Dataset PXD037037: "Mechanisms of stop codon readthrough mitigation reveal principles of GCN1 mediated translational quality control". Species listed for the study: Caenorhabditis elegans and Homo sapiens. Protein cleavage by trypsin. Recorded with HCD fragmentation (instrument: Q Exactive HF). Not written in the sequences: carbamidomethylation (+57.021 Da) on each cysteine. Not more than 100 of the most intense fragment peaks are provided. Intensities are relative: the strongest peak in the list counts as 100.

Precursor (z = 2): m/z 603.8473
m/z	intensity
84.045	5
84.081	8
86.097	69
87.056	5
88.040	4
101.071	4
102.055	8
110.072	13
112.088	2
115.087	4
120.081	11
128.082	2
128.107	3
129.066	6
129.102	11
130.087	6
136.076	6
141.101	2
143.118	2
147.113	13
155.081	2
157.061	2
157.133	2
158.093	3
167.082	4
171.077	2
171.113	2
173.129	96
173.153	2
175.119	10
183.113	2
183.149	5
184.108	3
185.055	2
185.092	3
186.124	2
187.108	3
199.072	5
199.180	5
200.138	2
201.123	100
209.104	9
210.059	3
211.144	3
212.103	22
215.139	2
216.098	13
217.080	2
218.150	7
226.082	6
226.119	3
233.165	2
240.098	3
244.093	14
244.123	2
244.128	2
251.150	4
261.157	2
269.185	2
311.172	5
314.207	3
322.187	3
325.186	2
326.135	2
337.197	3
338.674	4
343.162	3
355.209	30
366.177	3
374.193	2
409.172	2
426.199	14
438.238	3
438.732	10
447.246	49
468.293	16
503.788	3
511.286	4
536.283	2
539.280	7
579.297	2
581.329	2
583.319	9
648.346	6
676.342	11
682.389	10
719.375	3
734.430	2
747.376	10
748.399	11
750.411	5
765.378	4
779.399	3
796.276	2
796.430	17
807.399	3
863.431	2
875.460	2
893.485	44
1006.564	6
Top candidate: SILPNVDIHAK [very strong]
Monoisotopic mass: 1205.6768 Da
Matched intensity: 73%
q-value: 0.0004
Protein: MICOS complex subunit MIC60-1 (immt-1, Q22505)
Location: 312-322
Protein's organism: Caenorhabditis elegans
Measured neutral mass: 1205.680 Da
Labelled peaks: 147.113 = y1+ +K | 218.150 = y2+ +A | 355.209 = y3+ +H | 468.293 = y4+ +I | 583.319 = y5+ +D | 682.389 = y6+ +V | 796.430 = y7+ +N | 893.485 = y8+ +P | 447.246 = y8++ | 1006.564 = y9+ +L | 503.788 = y9++ | 201.123 = b2+ +SI | 314.207 = b3+ +L | 129.102 = y1-H2O+ | 130.087 = y1-NH3+ | 200.138 = y2-H2O+ | 337.197 = y3-H2O+ | 779.399 = y7-NH3+ | 438.238 = y8-H2O++ | 438.732 = y8-NH3++ | 183.113 = b2-H2O+ | 173.129 = a2+ | 183.149 = internal-LP-CO | 184.108 = internal-PN-CO | 209.104 = internal-HA | 211.144 = internal-LP | 212.103 = internal-PN | 251.150 = internal-IH | 311.172 = internal-PNV | 322.187 = internal-IHA | 325.186 = internal-LPN | 366.177 = internal-DIH | 426.199 = internal-PNVD | 539.280 = internal-PNVDI | 676.342 = internal-PNVDIH | 84.081 = imm. K-NH3 | 86.097 = imm. L/I | 87.056 = imm. N | 88.040 = imm. D | 110.072 = imm. H